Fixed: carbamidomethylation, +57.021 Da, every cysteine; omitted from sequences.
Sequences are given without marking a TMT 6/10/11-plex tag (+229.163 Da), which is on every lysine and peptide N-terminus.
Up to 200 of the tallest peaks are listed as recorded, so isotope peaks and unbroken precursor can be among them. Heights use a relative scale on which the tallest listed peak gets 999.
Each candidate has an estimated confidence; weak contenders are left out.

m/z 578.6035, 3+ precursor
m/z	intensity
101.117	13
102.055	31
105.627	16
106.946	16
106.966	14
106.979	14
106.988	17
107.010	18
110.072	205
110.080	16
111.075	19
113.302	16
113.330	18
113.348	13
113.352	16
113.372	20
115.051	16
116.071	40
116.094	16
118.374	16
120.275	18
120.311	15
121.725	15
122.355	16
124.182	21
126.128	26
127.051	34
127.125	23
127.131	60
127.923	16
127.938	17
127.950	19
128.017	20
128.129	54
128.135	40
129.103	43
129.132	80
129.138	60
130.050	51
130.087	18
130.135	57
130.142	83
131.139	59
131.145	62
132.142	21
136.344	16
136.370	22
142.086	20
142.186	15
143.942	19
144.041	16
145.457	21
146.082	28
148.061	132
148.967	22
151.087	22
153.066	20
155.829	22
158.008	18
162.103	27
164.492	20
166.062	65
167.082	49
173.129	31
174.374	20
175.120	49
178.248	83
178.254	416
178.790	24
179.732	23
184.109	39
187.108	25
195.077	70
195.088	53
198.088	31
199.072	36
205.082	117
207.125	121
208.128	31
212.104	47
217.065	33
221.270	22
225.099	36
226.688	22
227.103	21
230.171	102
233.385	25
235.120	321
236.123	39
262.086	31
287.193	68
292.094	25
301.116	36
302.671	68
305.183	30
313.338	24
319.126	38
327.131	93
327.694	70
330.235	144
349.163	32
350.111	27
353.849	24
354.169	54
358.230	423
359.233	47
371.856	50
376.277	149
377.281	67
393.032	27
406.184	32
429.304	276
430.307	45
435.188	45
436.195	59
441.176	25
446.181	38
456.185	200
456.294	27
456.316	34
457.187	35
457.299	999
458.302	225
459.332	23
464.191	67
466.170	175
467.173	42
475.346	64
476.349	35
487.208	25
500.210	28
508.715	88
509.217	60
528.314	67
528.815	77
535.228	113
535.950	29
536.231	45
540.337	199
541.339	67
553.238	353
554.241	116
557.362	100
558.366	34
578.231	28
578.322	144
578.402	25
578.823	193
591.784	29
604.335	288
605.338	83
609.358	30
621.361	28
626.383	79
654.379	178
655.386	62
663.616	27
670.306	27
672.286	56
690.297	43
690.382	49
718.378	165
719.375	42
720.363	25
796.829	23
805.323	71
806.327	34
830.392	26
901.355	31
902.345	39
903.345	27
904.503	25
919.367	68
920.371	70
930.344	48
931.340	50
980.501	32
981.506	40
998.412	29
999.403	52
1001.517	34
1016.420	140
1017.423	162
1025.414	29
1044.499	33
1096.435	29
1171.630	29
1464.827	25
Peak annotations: 457.299: b3, 358.230: b2, 553.238: y6, 235.120: internal-HP, 604.335: b4, 429.304: a3, 458.302: b3 iso1, 110.072: immonium H, 456.185: y5, 540.337: b4-CH4SO, 654.379: b5-CH4SO, 718.378: b5, 1017.423: y10 iso1, 330.235: a2, 1016.420: y10, 148.061: y1, 207.125: internal-HP-CO, 205.082: y2, 554.241: y6 iso1, 535.228: y6-H2O, 230.171: cleaved tag, 327.131: internal-PND, 508.715: y10²⁺, 130.142: reporter ion, 605.338: b4 iso1, 129.132: reporter ion, 805.323: y8, 920.371: y9 iso1, 287.193: b1, 919.367: y9, 464.191: internal-PNDH, 541.339: b4-CH4SO iso1, 655.386: b5-CH4SO iso1, 131.145: reporter ion, 127.131: reporter ion, 129.138: reporter ion, 509.217: y10²⁺ iso1, 131.139: reporter ion, 130.135: reporter ion, 672.286: y7-H2O, 128.129: reporter ion, 195.088: internal-HG, 999.403: y10-NH3, 130.050: y1-H2O, 690.382: a5, 212.104: internal-NP, 359.233: b2 iso1, 536.231: y6-H2O iso1, 430.307: a3 iso1, 690.297: y7, 719.375: b5 iso1, 128.135: reporter ion, 236.123: internal-HP iso1, 902.345: y9-NH3, 184.109: internal-NP-CO, 319.126: y4, 301.116: y4-H2O, 457.187: y5 iso1, 806.327: y8 iso1, 1044.499: b8, 349.163: internal-PHGG, 980.501: b8-CH4SO, 406.184: internal-PHGGG, 901.355: y9-H2O, 208.128: internal-HP-CO iso1, 262.086: internal-M(ox)N, 102.055: immonium E, 998.412: y10-H2O, 903.345: y9-NH3 iso1, 126.128: reporter ion, 441.176: internal-NPND, 487.208: internal-DHPH, 127.125: reporter ion, 111.075: immonium H iso1, 115.051: internal-GG
Rank 1: GAVM(ox)NPNDHPHGGGE 99%
Formula: C68[13C]4H109N22[15N]O25S | Monoisotopic mass: 1732.7790 Da | Precursor mass error: +5.6 ppm | Explained intensity: 63% | Backbone bonds with an ion: 13 of 14 | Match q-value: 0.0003 | Protein match: Large ribosomal subunit protein uL2 (rplB, B8G1W9) | Order not fixed by the main ion series: none

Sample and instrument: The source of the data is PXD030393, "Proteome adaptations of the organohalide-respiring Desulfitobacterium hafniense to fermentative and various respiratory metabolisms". The sample is from Desulfitobacterium hafniense DCB-2. Sample details: strain: DCB-2; material: cells; extract: OFF-Gel peptide fraction; fraction: 05. Proteins were proteolysed with trypsin. Instrument: Orbitrap Fusion Lumos, HCD.